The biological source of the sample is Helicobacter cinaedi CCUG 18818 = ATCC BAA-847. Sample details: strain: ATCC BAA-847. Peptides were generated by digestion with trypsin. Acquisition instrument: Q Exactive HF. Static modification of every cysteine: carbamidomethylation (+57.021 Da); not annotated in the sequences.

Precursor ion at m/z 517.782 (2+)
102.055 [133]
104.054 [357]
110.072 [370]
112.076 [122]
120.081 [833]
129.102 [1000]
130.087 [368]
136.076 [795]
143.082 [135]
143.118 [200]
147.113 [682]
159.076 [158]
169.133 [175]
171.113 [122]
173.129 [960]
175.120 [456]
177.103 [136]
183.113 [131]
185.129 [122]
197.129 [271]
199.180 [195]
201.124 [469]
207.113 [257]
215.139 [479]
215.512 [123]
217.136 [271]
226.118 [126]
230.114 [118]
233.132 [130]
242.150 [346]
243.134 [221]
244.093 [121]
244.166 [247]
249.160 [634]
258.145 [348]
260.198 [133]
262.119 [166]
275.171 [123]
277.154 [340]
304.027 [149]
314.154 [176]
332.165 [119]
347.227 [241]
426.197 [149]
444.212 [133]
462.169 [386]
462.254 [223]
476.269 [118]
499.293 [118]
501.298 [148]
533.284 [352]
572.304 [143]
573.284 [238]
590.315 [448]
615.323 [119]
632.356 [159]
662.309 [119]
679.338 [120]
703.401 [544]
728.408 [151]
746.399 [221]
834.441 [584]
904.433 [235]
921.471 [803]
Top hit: LSMIQDSIK (0.99)
Modifications: none
Chemical formula: C44H79N11O15S
Monoisotopic mass: 1033.5478 Da
Bond coverage: 8 of 8
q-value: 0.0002
Protein match: ABC transporter ATP-binding protein (HCBAA847_1352, A0AAI8MJE1)
Residues: 108-116
Organism: Helicobacter cinaedi
Measured neutral mass: 1033.549 Da
Order taken from the database: none
Fragment assignments: immonium M = 104.054 | y1-H2O = 129.102 | y1-NH3 = 130.087 | y1 = 147.113 | a2 = 173.129 | b2-H2O = 183.113 | b2 = 201.124 | y2 = 260.198 | b3-H2O = 314.154 | b3 = 332.165 | y3 = 347.227 | internal IQDS = 444.212 | y4 = 462.254 | y5-H2O = 572.304 | y5-NH3 = 573.284 | y5 = 590.315 | y6 = 703.401 | y7 = 834.441 | y8 = 921.471